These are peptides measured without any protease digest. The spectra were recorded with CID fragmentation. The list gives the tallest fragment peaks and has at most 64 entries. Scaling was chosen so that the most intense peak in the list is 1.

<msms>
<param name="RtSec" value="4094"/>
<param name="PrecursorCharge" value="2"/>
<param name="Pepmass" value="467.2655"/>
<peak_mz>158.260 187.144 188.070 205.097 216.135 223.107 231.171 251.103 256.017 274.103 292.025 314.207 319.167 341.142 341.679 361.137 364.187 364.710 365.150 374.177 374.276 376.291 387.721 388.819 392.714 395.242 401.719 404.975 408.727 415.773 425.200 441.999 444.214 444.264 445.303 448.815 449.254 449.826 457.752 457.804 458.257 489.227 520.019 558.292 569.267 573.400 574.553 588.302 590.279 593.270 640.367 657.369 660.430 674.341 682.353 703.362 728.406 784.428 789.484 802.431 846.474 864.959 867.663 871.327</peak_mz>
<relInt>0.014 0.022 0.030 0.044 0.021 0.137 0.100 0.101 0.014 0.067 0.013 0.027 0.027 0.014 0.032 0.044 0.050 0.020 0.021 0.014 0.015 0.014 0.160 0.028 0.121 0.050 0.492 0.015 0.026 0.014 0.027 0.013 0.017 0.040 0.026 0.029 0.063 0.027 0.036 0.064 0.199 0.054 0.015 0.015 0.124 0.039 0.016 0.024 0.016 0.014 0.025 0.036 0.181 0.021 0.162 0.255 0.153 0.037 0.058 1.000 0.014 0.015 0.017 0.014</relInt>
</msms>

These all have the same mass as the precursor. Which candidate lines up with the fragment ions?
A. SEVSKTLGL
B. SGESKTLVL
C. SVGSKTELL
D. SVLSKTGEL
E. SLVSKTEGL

Best fit: B

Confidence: 99%
Marked peaks: 216.14 -> internal SK | 231.17 -> y2 | 274.10 -> b3 | 314.21 -> internal TLV | 361.14 -> b4 | 392.71 -> b8-H2O++ | 395.24 -> y7++ | 401.72 -> b8++ | 445.30 -> y4 | 458.26 -> precursor-H2O++ | 489.23 -> b5 | 573.40 -> y5 | 590.28 -> b6 | 660.43 -> y6 | 703.36 -> b7 | 784.43 -> b8-H2O | 789.48 -> y7 | 802.43 -> b8